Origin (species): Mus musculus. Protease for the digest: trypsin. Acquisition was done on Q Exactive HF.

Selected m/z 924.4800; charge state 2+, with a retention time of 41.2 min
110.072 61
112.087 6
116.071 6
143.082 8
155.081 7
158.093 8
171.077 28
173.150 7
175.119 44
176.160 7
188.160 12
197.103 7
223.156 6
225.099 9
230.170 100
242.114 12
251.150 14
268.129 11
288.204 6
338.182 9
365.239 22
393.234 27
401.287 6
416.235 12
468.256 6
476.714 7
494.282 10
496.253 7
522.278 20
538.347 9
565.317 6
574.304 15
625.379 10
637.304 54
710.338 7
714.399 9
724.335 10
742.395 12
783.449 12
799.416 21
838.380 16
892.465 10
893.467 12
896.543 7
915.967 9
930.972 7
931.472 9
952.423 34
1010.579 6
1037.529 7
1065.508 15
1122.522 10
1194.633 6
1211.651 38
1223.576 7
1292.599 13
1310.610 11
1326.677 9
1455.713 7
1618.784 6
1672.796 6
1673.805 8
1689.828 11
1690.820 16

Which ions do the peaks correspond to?
intact tag	230.170
imm. H	110.072
b3	637.304
y1	175.119
y11	1211.651
b6	952.423
b1	393.234
a1	365.239
b2	522.278
b5	838.380
b7	1065.508
int(HL)	251.150
b10-H2O	1292.599
y7	783.449
b10	1310.610
b4	724.335
b8	1122.522
y5	625.379
a2	494.282
int(SH)	225.099
y4	538.347
y12	1326.677
precursor-NH3++	915.967
int(SHL)	338.182
y1-NH3	158.093
y13	1455.713
b9	1223.576
int(SH-CO)	197.103
y2	288.204
int(HL-CO)	223.156
y11-NH3	1194.633
y3	401.287
y9	1010.579
imm. R-NH3	112.087

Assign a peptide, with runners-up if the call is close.
[+229.1629]-YEDSNNLGTSHLLR
Confidence: very high

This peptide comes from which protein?
Cytochrome b-c1 complex subunit 2, mitochondrial (Uqcrc2, Q9DB77), residues 71 to 84.

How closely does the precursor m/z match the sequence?
The calculated m/z equals 924.4761; accordingly, the error equals +4.2 ppm.

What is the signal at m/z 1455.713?
m/z 1455.713: y13, the last 13 residues (EDSNNLGTSHLLR), charge 1+.